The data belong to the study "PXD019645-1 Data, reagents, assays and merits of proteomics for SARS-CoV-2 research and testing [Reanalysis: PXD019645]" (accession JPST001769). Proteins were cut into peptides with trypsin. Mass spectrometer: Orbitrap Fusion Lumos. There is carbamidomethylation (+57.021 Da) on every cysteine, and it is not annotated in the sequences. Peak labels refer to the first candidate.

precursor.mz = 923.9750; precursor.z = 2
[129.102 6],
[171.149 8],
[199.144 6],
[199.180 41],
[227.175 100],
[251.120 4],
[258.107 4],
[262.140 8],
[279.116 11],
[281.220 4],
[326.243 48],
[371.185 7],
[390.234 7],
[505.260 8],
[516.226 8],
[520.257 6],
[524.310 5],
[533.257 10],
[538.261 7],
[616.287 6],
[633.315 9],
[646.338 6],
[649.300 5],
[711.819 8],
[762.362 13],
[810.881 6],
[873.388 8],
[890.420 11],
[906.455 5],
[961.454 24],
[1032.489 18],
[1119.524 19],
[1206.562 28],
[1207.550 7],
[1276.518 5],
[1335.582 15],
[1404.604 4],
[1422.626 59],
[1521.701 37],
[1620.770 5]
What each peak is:
- 129.102: y1-H2O
- 171.149: VV-CO internal
- 199.144: VV internal
- 199.180: a2
- 227.175: b2
- 258.107: QE internal
- 262.140: y2
- 326.243: b3
- 390.234: y3
- 505.260: y4
- 616.287: y5-NH3
- 633.315: y5
- 711.819: y13 2+
- 762.362: y6
- 810.881: y15 2+
- 873.388: y7-NH3
- 890.420: y7
- 961.454: y8
- 1032.489: y9
- 1119.524: y10
- 1206.562: y11
- 1335.582: y12
- 1404.604: y13-H2O
- 1422.626: y13
- 1521.701: y14
- 1620.770: y15
What it could be: {"LLVVSESSAAQEQDKDK": "99%"}
Calculated monoisotopic mass: 1845.9320 Da | Error: +1.9 ppm | Share of listed intensity explained: 85% | Bond coverage: 14 of 16 | Residues whose order the peaks leave open: D16-K17